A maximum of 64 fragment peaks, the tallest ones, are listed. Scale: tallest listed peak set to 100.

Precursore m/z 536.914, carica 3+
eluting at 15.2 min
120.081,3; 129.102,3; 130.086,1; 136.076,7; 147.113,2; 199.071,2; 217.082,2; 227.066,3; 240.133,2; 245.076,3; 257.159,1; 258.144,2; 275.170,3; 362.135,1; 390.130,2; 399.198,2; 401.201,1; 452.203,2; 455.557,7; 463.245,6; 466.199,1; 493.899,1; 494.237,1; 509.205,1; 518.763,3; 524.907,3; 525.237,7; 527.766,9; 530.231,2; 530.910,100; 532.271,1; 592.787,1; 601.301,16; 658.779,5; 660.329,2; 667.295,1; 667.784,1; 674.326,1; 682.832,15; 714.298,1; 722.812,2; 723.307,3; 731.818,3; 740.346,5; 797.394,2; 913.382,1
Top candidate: EDYFEKHQQEQK
Probability: 0.99
Modifications: none
Theoretical neutral mass: 1607.7216 Da
Cleavages seen: 10 of 11
Neutral mass: 1607.720 Da
Matched peaks:
precursor-H2O+++: 530.910
y9++: 601.301
y10++: 682.832
y8++: 527.766
y10+++: 455.557
Y immonium: 136.076
y7++: 463.245
y11++: 740.346
b10-H2O++: 658.779
b11++: 731.818
b2+: 245.076
y1-H2O+: 129.102
b2-H2O+: 227.066
F immonium: 120.081
y8-H2O++: 518.763
b11-NH3++: 723.307
y2+: 275.170
y6+: 797.394
y2-NH3+: 258.144
y6++: 399.198
y1+: 147.113
b3-H2O+: 390.130
b11-H2O++: 722.812
y5+: 660.329
b8-H2O++: 530.231
a2+: 217.082
y11+++ M+1: 494.237
y4+: 532.271
y11+++: 493.899
y9-NH3++: 592.787
b10++: 667.784
y9+++: 401.201
y2-H2O+: 257.159
b7-H2O++: 466.199
y1-NH3+: 130.086

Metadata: Experimental condition: run type: standard. Fragmentation method: HCD. The peptides are synthetic standards.